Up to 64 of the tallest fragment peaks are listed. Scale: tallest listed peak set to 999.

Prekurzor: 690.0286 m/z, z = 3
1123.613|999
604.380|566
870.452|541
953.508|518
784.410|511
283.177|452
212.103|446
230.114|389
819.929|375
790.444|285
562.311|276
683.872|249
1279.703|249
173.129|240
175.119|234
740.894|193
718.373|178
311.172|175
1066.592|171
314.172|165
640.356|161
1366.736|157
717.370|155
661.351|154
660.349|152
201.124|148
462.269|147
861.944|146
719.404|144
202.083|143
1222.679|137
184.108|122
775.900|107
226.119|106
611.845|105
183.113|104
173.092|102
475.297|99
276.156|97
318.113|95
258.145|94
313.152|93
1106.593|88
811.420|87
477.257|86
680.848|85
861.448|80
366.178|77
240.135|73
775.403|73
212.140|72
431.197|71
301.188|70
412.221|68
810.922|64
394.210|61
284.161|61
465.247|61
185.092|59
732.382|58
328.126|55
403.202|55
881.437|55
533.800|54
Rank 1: AGTVTASNSGVGLYADK[+14.0157]STVR
Posterior probability: 90%
Calculated mass: 2067.0596 Da; Share of listed intensity explained: 76%; Measured neutral mass: 2067.064 Da; Order not fixed by the main ion series: A1-T3, S18-V20
Peak assignments: [(1123.613, "y(10)"), (604.380, "y(5)"), (870.452, "y(17)²⁺"), (953.508, "y(8)"), (784.410, "y(15)²⁺"), (212.103, "b(3)-H2O"), (230.114, "b(3)"), (819.929, "y(16)²⁺"), (790.444, "y(7)"), (562.311, "y(10)²⁺"), (683.872, "y(13)²⁺"), (1279.703, "y(12)"), (173.129, "internal TV-CO"), (175.119, "y(1)"), (740.894, "y(14)²⁺"), (311.172, "b(4)-H2O"), (1066.592, "y(9)"), (640.356, "y(12)²⁺"), (1366.736, "y(13)"), (201.124, "internal TV"), (462.269, "y(4)"), (861.944, "y(17)-NH3²⁺"), (719.404, "y(6)"), (202.083, "internal SN"), (1222.679, "y(11)"), (775.900, "y(15)-NH3²⁺"), (611.845, "y(11)²⁺"), (183.113, "internal TV-H2O"), (173.092, "internal TA"), (258.145, "internal DK[+14.0157]"), (1106.593, "y(10)-NH3"), (811.420, "y(16)-NH3²⁺"), (477.257, "y(8)²⁺"), (861.448, "y(17)-H2O²⁺"), (775.403, "y(15)-H2O²⁺"), (412.221, "b(5)-H2O"), (810.922, "y(16)-H2O²⁺"), (732.382, "y(14)-NH3²⁺"), (533.800, "y(9)²⁺")]

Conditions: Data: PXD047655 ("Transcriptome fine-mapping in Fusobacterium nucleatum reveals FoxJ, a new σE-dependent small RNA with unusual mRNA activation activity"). The sample comes from Fusobacterium nucleatum subsp. nucleatum ATCC 23726. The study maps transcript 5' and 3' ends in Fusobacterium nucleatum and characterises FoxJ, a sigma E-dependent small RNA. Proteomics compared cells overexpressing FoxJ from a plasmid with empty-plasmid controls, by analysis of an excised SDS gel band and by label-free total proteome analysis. The proteins were cleaved with trypsin. Instrument and fragmentation method: Orbitrap Fusion, HCD.